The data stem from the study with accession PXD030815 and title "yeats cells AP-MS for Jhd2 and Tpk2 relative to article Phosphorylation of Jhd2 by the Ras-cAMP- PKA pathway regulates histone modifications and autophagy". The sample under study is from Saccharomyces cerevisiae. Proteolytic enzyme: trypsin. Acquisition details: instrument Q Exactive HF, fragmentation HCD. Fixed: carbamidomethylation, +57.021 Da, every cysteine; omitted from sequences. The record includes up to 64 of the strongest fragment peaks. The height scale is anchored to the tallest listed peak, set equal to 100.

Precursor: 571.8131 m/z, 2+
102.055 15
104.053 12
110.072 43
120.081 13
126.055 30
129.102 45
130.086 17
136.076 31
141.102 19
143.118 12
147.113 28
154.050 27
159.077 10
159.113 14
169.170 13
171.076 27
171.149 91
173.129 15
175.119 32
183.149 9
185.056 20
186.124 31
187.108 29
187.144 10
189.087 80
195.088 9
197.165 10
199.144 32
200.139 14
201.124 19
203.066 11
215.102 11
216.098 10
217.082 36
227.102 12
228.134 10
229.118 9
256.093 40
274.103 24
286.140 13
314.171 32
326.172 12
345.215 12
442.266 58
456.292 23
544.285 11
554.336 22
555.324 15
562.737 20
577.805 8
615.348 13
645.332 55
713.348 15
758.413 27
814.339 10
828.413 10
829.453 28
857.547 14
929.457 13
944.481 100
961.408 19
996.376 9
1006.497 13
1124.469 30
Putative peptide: VVDAITNTGPR
Confidence: 0.99
Modifications: none
Explained intensity: 28%
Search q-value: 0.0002
From protein: Small ribosomal subunit protein uS7 (RPS5, P26783)
Residues: 133-143
Observed mass: 1141.612 Da
Specificity: one end was not made by the enzyme
Explained peaks:
  171.149 a2
  175.119 y1
  199.144 b2
  286.140 VDA internal
  314.171 b3
  544.285 y5
  645.332 y6
  758.413 y7
  829.453 y8
  944.481 y9